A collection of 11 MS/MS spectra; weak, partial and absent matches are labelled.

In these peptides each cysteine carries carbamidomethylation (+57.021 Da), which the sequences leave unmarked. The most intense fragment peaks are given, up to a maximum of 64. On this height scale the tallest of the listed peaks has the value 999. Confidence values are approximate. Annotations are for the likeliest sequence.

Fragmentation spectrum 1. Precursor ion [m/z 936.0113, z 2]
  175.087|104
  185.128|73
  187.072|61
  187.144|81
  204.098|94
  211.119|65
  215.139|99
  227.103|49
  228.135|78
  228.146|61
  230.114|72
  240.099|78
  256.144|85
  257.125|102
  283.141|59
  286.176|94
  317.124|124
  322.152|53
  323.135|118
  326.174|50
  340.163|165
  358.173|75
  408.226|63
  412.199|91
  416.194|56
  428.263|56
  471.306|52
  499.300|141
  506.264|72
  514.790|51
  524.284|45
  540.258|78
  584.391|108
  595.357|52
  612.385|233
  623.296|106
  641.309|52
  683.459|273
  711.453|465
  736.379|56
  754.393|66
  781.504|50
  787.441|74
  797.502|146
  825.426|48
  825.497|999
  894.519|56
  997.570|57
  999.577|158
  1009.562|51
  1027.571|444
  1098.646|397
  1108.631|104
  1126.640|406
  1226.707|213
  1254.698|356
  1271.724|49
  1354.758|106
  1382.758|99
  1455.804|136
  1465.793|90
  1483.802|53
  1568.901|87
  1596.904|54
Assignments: nothing assigned
Candidate: no peptide assigned

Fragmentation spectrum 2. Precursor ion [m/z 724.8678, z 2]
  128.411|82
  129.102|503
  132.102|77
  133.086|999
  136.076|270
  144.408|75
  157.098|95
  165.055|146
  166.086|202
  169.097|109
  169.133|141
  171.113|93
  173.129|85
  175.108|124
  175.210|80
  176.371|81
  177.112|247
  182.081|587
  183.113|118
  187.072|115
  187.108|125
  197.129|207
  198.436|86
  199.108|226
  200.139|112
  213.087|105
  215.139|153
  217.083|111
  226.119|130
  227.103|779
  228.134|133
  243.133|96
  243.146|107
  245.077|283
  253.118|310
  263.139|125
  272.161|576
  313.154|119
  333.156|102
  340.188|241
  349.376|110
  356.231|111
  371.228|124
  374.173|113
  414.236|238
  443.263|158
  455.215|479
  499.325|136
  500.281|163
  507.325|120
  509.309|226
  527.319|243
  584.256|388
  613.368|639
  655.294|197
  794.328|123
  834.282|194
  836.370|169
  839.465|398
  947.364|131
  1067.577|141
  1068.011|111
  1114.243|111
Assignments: 136.076 = immonium Y, 182.081 = y1, 226.119 = b2-NH3, 243.146 = b2, 253.118 = y2, 340.188 = int. LPE, 356.231 = b3, 371.228 = int. LSGL, 443.263 = b4, 455.215 = int. PELD, 500.281 = b5, 584.256 = int. PELDE, 613.368 = b6, 655.294 = int. PELDEA, 836.370 = y7, 839.465 = b8, 1067.577 = b10
Candidate: NKLSGLPELDEAY, 99%

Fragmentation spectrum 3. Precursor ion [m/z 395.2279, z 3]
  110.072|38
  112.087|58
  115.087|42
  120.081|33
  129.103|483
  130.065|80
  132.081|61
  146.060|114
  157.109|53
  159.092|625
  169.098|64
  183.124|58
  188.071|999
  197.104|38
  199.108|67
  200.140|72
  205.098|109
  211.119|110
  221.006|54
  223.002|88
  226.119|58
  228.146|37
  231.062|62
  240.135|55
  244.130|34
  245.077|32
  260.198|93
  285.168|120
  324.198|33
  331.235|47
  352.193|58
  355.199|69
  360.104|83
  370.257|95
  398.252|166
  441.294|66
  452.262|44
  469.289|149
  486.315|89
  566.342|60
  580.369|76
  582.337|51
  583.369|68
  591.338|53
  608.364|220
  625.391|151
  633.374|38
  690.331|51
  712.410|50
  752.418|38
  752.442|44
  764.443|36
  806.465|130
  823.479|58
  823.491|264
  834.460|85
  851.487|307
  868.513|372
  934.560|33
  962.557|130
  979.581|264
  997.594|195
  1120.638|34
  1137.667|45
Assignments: 112.087 = immonium R-NH3, 159.092 = immonium W, 205.098 = y1, 211.119 = b2-NH3, 228.146 = b2, 285.168 = b3, 355.199 = int. PEK, 370.257 = a4, 398.252 = b4, 441.294 = a5, 452.262 = b5-NH3, 469.289 = b5, 608.364 = b6-NH3, 625.391 = b6, 823.491 = a8, 834.460 = b8-NH3, 851.487 = b8, 962.557 = b9-NH3, 979.581 = b9
Candidate: RAGIARPEKW, 98%

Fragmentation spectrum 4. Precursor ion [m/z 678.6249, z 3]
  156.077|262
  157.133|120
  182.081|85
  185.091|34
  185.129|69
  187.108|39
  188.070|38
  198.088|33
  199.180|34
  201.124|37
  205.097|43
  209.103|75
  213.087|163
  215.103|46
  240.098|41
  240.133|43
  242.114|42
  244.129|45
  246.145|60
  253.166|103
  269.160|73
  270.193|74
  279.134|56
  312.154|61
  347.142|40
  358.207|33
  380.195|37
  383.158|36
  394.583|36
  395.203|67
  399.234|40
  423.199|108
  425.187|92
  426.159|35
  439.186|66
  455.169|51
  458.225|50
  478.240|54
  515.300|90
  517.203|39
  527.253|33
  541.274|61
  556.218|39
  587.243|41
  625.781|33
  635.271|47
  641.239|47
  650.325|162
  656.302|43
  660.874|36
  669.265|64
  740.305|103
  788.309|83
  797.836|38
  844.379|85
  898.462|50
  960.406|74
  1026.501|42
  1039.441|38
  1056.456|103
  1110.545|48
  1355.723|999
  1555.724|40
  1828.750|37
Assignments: nothing assigned
Candidate: unknown

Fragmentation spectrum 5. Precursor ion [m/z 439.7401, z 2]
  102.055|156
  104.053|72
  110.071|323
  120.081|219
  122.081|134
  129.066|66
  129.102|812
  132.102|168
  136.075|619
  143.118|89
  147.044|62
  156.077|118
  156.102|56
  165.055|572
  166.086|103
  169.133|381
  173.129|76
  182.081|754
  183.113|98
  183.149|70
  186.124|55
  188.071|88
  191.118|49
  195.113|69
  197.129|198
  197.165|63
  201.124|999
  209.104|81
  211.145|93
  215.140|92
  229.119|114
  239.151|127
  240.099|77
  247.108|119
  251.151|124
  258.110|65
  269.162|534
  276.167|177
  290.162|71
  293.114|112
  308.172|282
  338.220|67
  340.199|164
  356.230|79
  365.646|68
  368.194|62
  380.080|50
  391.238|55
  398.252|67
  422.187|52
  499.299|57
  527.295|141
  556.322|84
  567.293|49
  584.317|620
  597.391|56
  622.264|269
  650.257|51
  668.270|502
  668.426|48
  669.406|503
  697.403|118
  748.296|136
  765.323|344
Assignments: nothing assigned
Candidate: unknown

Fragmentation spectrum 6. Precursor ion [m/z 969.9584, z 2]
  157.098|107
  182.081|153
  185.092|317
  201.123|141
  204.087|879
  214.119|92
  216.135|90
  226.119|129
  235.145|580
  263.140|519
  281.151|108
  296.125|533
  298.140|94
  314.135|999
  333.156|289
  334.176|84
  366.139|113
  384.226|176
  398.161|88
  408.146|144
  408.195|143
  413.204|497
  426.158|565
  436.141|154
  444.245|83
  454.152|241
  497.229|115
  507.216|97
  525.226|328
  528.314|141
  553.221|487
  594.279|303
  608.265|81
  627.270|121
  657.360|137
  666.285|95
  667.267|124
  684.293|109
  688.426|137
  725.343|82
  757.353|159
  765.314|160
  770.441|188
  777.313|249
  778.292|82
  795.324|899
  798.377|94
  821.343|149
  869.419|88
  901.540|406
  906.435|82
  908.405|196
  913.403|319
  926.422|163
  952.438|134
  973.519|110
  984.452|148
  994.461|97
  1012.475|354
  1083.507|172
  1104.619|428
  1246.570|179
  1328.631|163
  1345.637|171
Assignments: 182.081 = y1, 235.145 = a2, 263.140 = b2, 281.151 = y2, 334.176 = b3, 497.229 = y4, 594.279 = y5, 1246.570 = b12, 1345.637 = b13
Candidate: YVAPSAKNGNEDVPSEVY, 90%

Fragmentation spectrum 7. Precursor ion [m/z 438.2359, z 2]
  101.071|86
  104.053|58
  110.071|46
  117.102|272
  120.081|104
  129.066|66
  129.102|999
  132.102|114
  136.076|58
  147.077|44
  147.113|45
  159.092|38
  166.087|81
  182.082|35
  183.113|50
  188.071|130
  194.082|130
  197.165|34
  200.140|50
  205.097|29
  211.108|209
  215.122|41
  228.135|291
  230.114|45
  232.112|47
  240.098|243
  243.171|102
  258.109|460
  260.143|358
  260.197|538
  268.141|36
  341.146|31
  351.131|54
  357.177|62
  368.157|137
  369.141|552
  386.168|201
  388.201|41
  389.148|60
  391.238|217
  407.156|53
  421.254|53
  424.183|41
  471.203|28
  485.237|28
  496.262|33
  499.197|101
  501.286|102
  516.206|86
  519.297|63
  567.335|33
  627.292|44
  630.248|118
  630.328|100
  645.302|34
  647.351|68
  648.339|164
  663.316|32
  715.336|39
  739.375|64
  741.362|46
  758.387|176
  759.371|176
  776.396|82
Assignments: 101.071 = immonium Q, 104.053 = immonium M, 132.102 = y1, 200.140 = a2, 211.108 = b2-NH3, 228.135 = b2, 243.171 = y2-NH3, 260.197 = y2, 357.177 = b3, 368.157 = int. QEQ-H2O, 386.168 = int. QEQ, 388.201 = int. QMK, 389.148 = int. EQM, 391.238 = y3, 485.237 = b4, 501.286 = y4-H2O, 519.297 = y4, 630.328 = y5-H2O, 648.339 = y5, 758.387 = y6-H2O, 759.371 = y6-NH3, 776.396 = y6
Candidate: VQEQMKL, 99%

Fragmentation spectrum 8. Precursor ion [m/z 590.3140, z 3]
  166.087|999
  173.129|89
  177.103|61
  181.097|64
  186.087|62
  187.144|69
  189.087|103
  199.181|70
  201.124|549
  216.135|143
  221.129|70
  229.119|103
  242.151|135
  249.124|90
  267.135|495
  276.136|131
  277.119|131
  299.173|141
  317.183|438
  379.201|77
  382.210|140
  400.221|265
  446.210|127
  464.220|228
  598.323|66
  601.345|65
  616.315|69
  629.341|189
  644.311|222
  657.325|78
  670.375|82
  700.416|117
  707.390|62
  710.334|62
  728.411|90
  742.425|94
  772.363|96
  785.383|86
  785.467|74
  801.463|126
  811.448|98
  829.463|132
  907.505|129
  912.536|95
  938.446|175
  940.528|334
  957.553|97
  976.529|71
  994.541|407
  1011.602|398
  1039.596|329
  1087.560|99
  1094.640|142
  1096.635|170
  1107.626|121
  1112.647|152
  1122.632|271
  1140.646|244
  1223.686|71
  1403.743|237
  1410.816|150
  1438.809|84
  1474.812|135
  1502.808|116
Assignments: 166.087 = y1, 173.129 = int. IS-CO, 186.087 = int. GQ, 189.087 = b2, 201.124 = int. IS, 216.135 = int. SK, 249.124 = y2-H2O, 267.135 = y2, 299.173 = b3-H2O, 317.183 = b3, 379.201 = b7-H2O^2+, 400.221 = b4-CH4SO, 446.210 = b4-H2O, 464.220 = b4, 598.323 = b6-CH4SO, 629.341 = b12-H2O^2+, 644.311 = b6-H2O, 707.390 = y6, 907.505 = y8, 976.529 = y9-H2O, 994.541 = y9, 1107.626 = y10, 1403.743 = b13, 1438.809 = b14-CH4SO, 1474.812 = a14, 1502.808 = b14
Candidate: TSKM(ox)PTISSIRGQVTF, 99%

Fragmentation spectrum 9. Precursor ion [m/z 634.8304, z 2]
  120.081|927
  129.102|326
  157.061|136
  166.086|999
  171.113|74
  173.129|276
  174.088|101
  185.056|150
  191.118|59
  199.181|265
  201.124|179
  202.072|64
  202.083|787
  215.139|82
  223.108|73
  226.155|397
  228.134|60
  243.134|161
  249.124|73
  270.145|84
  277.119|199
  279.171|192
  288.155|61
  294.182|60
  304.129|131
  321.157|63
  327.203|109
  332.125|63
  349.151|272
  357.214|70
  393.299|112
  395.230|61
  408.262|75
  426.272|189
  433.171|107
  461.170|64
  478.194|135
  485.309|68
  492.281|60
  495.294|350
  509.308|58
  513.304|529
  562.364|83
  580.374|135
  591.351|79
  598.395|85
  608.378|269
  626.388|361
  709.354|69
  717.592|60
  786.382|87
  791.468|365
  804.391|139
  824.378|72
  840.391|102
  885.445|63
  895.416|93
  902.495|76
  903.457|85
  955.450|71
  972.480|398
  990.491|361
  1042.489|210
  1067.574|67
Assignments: 120.081 = immonium F, 166.086 = y1, 173.129 = int. TV-CO, 174.088 = a2, 185.056 = b2-NH3, 201.124 = int. TV, 202.083 = b2, 226.155 = int. PK, 249.124 = int. FE-CO, 270.145 = int. TVS-H2O, 277.119 = int. FE, 279.171 = y2, 288.155 = int. TVS, 321.157 = a3, 327.203 = int. PKT, 332.125 = b3-NH3, 349.151 = b3, 426.272 = int. PKTV, 461.170 = b4-NH3, 478.194 = b4, 513.304 = int. PKTVS, 626.388 = int. PKTVSI, 786.382 = b7-H2O, 791.468 = y7, 804.391 = b7, 885.445 = b8-H2O, 902.495 = y8-H2O, 903.457 = b8, 972.480 = b9-H2O, 990.491 = b9, 1067.574 = y9
Candidate: SNFEPKTVSIF, 98%

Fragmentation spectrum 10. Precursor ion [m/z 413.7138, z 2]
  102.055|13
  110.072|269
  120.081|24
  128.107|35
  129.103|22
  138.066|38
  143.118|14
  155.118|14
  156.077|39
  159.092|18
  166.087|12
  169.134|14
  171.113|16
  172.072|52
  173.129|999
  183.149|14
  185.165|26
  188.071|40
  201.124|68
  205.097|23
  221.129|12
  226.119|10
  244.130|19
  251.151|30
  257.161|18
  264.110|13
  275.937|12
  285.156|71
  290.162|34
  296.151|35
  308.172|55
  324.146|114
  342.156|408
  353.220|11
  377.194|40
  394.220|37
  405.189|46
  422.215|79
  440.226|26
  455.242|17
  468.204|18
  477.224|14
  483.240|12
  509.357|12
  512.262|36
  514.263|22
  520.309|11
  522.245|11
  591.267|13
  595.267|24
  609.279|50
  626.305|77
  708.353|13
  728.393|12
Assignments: 110.072 = immonium H, 143.118 = int. GI-CO, 159.092 = immonium W, 171.113 = int. GI, 172.072 = int. NG, 173.129 = a2, 201.124 = b2, 205.097 = y1, 251.151 = int. IH, 285.156 = int. LNG, 308.172 = int. GIH, 324.146 = y2-H2O, 342.156 = y2, 422.215 = int. NGIH, 455.242 = y3, 512.262 = y4, 609.279 = y5-NH3, 626.305 = y5
Candidate: SLNGIHW, 95%

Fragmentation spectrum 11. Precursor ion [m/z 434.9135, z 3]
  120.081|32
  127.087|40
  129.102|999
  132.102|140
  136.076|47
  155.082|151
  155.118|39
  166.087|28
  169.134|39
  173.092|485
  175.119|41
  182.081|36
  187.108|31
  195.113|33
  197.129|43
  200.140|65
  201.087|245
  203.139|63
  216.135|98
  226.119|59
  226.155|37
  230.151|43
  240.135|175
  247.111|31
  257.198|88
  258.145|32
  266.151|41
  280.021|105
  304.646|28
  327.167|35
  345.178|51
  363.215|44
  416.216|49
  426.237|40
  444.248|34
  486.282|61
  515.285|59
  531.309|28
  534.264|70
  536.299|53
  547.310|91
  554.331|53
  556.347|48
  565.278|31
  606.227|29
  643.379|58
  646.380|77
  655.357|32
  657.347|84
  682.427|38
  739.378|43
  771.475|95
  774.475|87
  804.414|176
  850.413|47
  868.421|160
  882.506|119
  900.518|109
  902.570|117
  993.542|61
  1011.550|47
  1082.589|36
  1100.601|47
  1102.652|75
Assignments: 132.102 = y1, 173.092 = a2, 201.087 = b2, 203.139 = y2, 327.167 = int. SKE-H2O, 345.178 = int. SKE, 416.216 = int. SKEA, 444.248 = int. VSKE, 486.282 = b9^2+, 547.310 = y5, 646.380 = y6, 774.475 = y7, 902.570 = y8, 1082.589 = b10-H2O, 1100.601 = b10, 1102.652 = y10
Candidate: AEAEKKVSKEAL, 99%

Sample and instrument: Origin (species): Caenorhabditis elegans. Digestion: chymotrypsin.